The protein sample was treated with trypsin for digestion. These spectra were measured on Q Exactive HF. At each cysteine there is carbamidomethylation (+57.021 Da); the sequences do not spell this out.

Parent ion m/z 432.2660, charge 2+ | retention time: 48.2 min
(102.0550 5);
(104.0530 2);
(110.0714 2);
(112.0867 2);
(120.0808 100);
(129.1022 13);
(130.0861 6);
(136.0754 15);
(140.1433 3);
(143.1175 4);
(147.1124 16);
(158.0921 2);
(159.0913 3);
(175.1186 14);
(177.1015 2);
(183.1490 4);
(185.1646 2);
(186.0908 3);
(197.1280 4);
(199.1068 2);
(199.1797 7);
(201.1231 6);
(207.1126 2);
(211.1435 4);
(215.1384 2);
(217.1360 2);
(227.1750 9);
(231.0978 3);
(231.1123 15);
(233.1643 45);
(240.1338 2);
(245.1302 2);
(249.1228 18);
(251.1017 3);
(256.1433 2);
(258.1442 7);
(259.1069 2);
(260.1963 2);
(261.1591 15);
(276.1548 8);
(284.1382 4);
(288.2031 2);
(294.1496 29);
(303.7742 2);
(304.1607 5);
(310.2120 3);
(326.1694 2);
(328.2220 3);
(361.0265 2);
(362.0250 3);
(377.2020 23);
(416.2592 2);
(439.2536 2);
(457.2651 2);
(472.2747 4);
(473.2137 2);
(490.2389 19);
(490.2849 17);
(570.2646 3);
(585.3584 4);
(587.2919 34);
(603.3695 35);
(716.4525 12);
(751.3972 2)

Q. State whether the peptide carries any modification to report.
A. No.

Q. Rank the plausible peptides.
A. FLILTEK 0.99

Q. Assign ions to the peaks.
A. immonium E at 102.0550 | immonium F at 120.0808 | y1-H2O at 129.1022 | y1-NH3 at 130.0861 | y1 at 147.1124 | int. LT-H2O at 197.1280 | int. LI-CO at 199.1797 | int. LT at 215.1384 | int. LI at 227.1750 | int. TE at 231.0978 | a2 at 233.1643 | y2-H2O at 258.1442 | b2 at 261.1591 | y2 at 276.1548 | int. ILT-H2O at 310.2120 | int. ILT at 328.2220 | y3 at 377.2020 | int. ILTE at 457.2651 | y4-H2O at 472.2747 | y4 at 490.2849 | y5-H2O at 585.3584 | y5 at 603.3695 | y6 at 716.4525